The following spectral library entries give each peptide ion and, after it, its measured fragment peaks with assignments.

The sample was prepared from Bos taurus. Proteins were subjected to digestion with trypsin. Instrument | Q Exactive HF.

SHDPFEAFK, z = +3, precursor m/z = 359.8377
84.0444:0.103 immonium E-H2O
84.0810:0.298 immonium K-NH3
86.0968:0.497
94.3602:0.034
102.0552:0.166 immonium E
110.0710:0.070 immonium H
120.0717:0.068
120.0809:1.000 immonium F
129.1023:0.334 y1-H2O
130.0858:0.153 y1-NH3
147.1126:0.676 y1
148.5378:0.035
155.0807:0.043
158.1783:0.042
159.0914:0.064
170.0601:0.046
173.1273:0.047
175.1186:0.070
185.1642:0.154
191.1169:0.044
198.1482:0.047
201.1220:0.063
212.9755:0.182
213.1588:0.111
225.0971:0.047 b2
227.0657:0.043
246.0774:0.044
246.1810:0.122
278.6275:0.097
294.1802:0.079 y2
301.8420:0.037
303.4936:0.038
303.5610:0.041
322.1155:0.195 b3-H2O
340.1244:0.149 b3
365.2163:0.098 y3
378.1397:0.238
437.1777:0.161 b4
476.2462:0.094 y4-H2O
494.2571:0.107 y4
584.2374:0.040 b5
Probability correct: 0.99

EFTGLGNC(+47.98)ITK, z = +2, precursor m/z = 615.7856
86.0968:0.389 immonium L/I
102.0553:0.057 a1
110.0714:0.048
120.0809:0.191 immonium F
129.1023:0.216 y1-H2O
130.0865:0.159 y1-NH3
131.0812:0.188 int. TG-CO
136.0756:0.085
147.1126:0.398 y1
157.0970:0.068
157.1337:0.039
159.0765:0.106 int. TG
167.0810:0.099
175.1189:0.064
185.0918:0.204
201.1234:0.033
215.1389:0.035 int. IT
230.1488:0.101 y2-H2O
231.1121:0.130
233.1643:0.043
248.1602:1.000 y2
249.1233:0.307 a2
259.1084:0.088 b2-H2O
266.1499:0.147
277.1175:0.102 b2
284.1602:0.065
300.1543:0.052
314.1482:0.039
331.1967:0.078
342.1443:0.125
360.1532:0.098 b3-H2O
361.2447:0.110 y3
367.1964:0.050
385.2107:0.074
399.1650:0.165
408.1562:0.039
417.1748:0.156 b4-H2O
428.2498:0.627
486.2659:0.052
493.1706:0.047
507.2603:0.036
512.2361:0.074 y4
530.2650:0.039 b5-H2O
536.8047:0.310
537.1954:0.050
556.2808:0.103
562.2855:0.077
562.7804:0.082
571.2874:0.180
575.3161:0.166
584.2946:0.112
593.2979:0.108
593.7998:0.121
594.2155:0.044
645.3560:0.053
666.2719:0.041 y6-NH3
683.3026:0.114 y6
688.3997:0.078
789.4502:0.265
888.5190:0.124
889.5082:0.035
975.5510:0.137
1072.6030:0.062
1191.6685:0.047
Probability correct: 0.90

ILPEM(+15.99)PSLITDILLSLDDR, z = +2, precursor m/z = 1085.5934
175.1187:0.150 y1
183.1512:0.092
197.1277:0.074
199.1808:0.125 a2
199.8650:0.066
216.0976:0.078
227.1016:0.340 int. PE
229.1177:0.071 int. DI
303.5605:0.173
374.1385:0.812 int. PEM(+15.99)
376.1444:0.097
387.6299:0.075
487.2218:0.089 int. LPEM(+15.99)
583.2731:0.089
605.2882:0.200 y5
607.3081:0.084
718.3715:0.113 y6
724.3094:0.083
784.3895:0.111 b7
831.4442:0.090
940.5022:0.248 y17-CH4SO 2+
944.5201:0.106
972.5092:0.477 y17 2+
1120.9890:0.087
1160.6161:0.380 y10
1273.6980:0.290 y11
1274.6730:0.126
1570.8641:1.000 y14
1571.8878:0.479
2073.2869:0.096
Probability correct: 0.98

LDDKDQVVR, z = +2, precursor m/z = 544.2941
84.0447:0.056 immonium Q-NH3
84.0812:0.174 immonium K-NH3
86.0968:0.835 immonium L/I
100.0759:0.081
110.0715:0.082
120.0810:0.266
127.0867:0.044
129.1023:0.573
145.0972:0.205
147.1130:0.080
155.0815:0.114
173.0921:0.178
175.1189:0.405 y1
183.1127:0.097
201.1235:0.151 a2
217.0974:0.060
221.1037:0.111
226.1183:0.209
229.1179:0.168 b2
235.1067:0.131
242.0783:0.072
244.1287:0.153 int. DK
249.0979:0.213
263.1018:0.105
267.1086:0.162
270.1085:0.157
274.1869:0.120 y2
288.1192:0.119
301.1861:0.080
341.1440:0.065
344.1453:0.072 b3
358.2076:0.060
359.1549:0.059 int. DDK
362.1693:0.066
364.2073:0.063 y6-NH3 2+
372.7212:0.312 y6 2+
373.2544:0.098 y3
388.2182:0.074
407.1907:0.054
421.2275:0.051 y7-H2O 2+
421.7229:0.095 y7-NH3 2+
430.2352:1.000 y7 2+
437.2478:0.080
455.2611:0.758
478.7463:0.077 y8-H2O 2+
487.7487:0.598 y8 2+
501.3139:0.358 y4
535.2834:0.170 parent-H2O 2+
536.3143:0.044
554.3300:0.208
569.2529:0.044 b5-H2O
587.2648:0.073 b5
616.3409:0.775 y5
652.8069:0.113
653.4140:0.073
684.8052:0.057
744.4359:0.174 y6
775.4326:0.063
800.4595:0.045
819.4758:0.090
820.4742:0.314
859.4639:0.219 y7
915.4991:0.068
974.4917:0.115 y8
Probability correct: 0.90